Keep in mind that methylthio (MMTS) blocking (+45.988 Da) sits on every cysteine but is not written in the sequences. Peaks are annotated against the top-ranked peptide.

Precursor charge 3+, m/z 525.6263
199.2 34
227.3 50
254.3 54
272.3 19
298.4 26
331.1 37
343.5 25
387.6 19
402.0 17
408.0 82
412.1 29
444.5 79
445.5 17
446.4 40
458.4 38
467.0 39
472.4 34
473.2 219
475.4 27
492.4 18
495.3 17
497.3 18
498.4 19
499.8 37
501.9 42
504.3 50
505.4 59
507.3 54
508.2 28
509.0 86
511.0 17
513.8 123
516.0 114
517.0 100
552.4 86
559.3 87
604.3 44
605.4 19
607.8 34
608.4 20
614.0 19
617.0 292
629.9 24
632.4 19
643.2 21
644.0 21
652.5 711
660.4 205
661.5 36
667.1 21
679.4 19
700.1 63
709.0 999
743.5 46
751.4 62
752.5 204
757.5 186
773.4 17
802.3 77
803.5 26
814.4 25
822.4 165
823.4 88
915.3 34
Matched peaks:
- 446.4: y4
- 458.4: b9++
- 473.2: y13+++
- 509.0: y9++ or b10++
- 552.4: y10++
- 559.3: y5 or b6
- 617.0: y11++
- 629.9: b12++
- 652.5: y12++
- 660.4: y6
- 661.5: y6 isotope
- 709.0: y13++
- 752.5: y14++
- 773.4: y7
- 802.3: b8
- 803.5: b8 isotope
Candidates, best first:
#1 ASLAESDKITLEVAK 0.99
Mods: none | Formula: C68H119N17O25 | Calculated mass: 1573.8563 Da | Mass error: +0.5 ppm | Cleavages seen: 9 of 14 | From protein: H(+)-transporting two-sector ATPase (BEMITA_LOCUS5274, A0A7S5HGG1) | Measured neutral mass: 1573.857 Da

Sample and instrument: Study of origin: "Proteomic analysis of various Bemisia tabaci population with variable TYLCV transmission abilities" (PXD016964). The analysed material came from Bemisia tabaci. Proteins were cut into peptides with trypsin. Source instrument: LTQ Orbitrap Velos. MS2 resolution: low (0.5 m/z tolerance).